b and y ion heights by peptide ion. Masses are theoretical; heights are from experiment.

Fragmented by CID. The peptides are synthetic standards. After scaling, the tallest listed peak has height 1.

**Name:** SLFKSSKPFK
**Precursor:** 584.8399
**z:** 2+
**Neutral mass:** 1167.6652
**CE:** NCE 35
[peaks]
201.123 = 0.135 b2 / 282.163 = 0.068 b5 2+ / 294.181 = 0.055 y2 / 347.200 = 0.011 y6 2+ / 348.192 = 0.134 b3 /
391.234 = 0.385 y3 / 411.248 = 0.098 y7 2+ / 438.253 = 0.049 b8 2+ / 476.287 = 0.272 b4 / 484.782 = 0.817 y8 2+ /
511.787 = 0.052 b9 2+ / 519.329 = 0.110 y4 / 541.324 = 0.121 y9 2+ / 563.319 = 0.170 b5 / 606.361 = 0.149 y5 /
650.351 = 0.092 b6 / 693.393 = 1.000 y6 / 778.446 = 0.286 b7 / 821.488 = 0.422 y7 / 875.499 = 0.010 b8 /
968.556 = 0.298 y8 / 1022.567 = 0.202 b9

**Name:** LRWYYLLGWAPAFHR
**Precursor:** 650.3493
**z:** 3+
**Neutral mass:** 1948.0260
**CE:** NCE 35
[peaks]
230.127 = 0.009 y3 2+ / 270.192 = 0.019 b2 / 310.171 = 0.016 b4 2+ / 312.178 = 0.025 y2 / 314.172 = 0.112 y5 2+ /
349.690 = 0.071 y6 2+ / 442.730 = 0.053 y7 2+ / 448.245 = 0.047 b6 2+ / 456.272 = 0.045 b3 / 459.246 = 0.062 y3 /
471.241 = 0.100 y8 2+ / 527.783 = 0.080 y9 2+ / 530.283 = 0.101 y4 / 533.298 = 0.090 b8 2+ / 584.325 = 0.176 y10 2+ /
619.335 = 0.227 b4 / 626.337 = 0.150 b9 2+ / 627.336 = 1.000 y5 / 661.856 = 0.111 b10 2+ / 698.373 = 0.201 y6 /
710.382 = 0.049 b11 2+ / 747.388 = 0.066 y12 2+ / 782.398 = 0.100 b5 / 819.435 = 0.056 b13 2+ / 840.428 = 0.051 y13 2+ /
884.453 = 0.073 y7 / 887.964 = 0.060 b14 2+ / 895.482 = 0.126 b6 / 918.478 = 0.050 y14 2+ / 941.474 = 0.117 y8 /
1008.567 = 0.102 b7 / 1054.558 = 0.042 y9 / 1065.588 = 0.103 b8 / 1167.642 = 0.012 y10 / 1251.667 = 0.027 b9 /
1322.704 = 0.045 b10 / 1490.794 = 0.002 b12 / 1637.863 = 0.001 b13 / 1679.848 = 0.001 y13

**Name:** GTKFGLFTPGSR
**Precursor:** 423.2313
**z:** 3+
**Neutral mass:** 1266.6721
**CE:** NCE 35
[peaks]
159.076 = 0.003 b2 / 160.090 = 0.001 y3 2+ / 175.119 = 0.004 y1 / 208.616 = 0.139 y4 2+ / 246.134 = 0.001 b5 2+ /
259.140 = 0.053 y5 2+ / 262.151 = 0.002 y2 / 287.171 = 0.011 b3 / 302.676 = 0.002 b6 2+ / 319.172 = 0.030 y3 /
332.674 = 0.013 y6 2+ / 376.211 = 0.029 b7 2+ / 389.216 = 0.006 y7 2+ / 416.225 = 0.198 y4 / 417.727 = 1.000 y8 2+ /
434.240 = 0.002 b4 / 475.261 = 0.009 b9 2+ / 491.261 = 0.004 b5 / 503.771 = 0.005 b10 2+ / 517.273 = 0.033 y5 /
547.287 = 0.006 b11 2+ / 555.309 = 0.018 y10 2+ / 604.345 = 0.017 b6 / 664.341 = 0.003 y6 / 751.414 = 0.022 b7 /
777.425 = 0.001 y7 / 834.447 = 0.003 y8 / 852.461 = 0.040 b8 / 981.515 = 0.001 y9